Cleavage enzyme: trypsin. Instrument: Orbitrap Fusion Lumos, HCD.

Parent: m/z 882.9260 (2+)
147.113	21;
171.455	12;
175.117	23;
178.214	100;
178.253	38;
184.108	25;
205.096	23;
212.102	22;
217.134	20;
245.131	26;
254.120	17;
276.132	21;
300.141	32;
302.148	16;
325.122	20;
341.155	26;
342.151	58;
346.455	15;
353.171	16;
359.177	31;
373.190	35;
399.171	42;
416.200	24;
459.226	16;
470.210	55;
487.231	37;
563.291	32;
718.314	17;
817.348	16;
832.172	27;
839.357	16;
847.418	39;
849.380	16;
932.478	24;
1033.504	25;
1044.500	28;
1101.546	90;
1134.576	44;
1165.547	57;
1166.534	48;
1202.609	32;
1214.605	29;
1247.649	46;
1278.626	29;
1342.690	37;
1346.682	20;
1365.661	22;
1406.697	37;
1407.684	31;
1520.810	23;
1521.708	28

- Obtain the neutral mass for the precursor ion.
  1763.837 Da, the result of (m/z minus 1.00728) times 2.

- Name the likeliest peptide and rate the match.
  #1 NPFGALGNM(+15.99)GNIMDAVK - 95%

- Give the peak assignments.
  y(1) 147.113; a(2) 184.108; b(2) 212.102; b(3)-H2O 341.155; b(3)-NH3 342.151; b(3) 359.177; internal PFGA 373.190; b(4)-NH3 399.171; b(4) 416.200; b(5)-NH3 470.210; b(5) 487.231; y(5) 563.291; y(8) 847.418; y(11)-CH4SO 1101.546; y(11) 1165.547; y(12) 1278.626; y(14)-CH4SO 1342.690; y(14) 1406.697

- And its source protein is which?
  Uncharacterized protein (I4F81_001209, A0ACC3BL05, Pyropia yezoensis), residues 54 to 70.

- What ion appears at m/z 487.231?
  At m/z 487.231: b(5), corresponding to the first 5 residues (NPFGA), charge 1+.

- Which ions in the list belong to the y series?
  y1, y5, y8, y11, y12 and y14.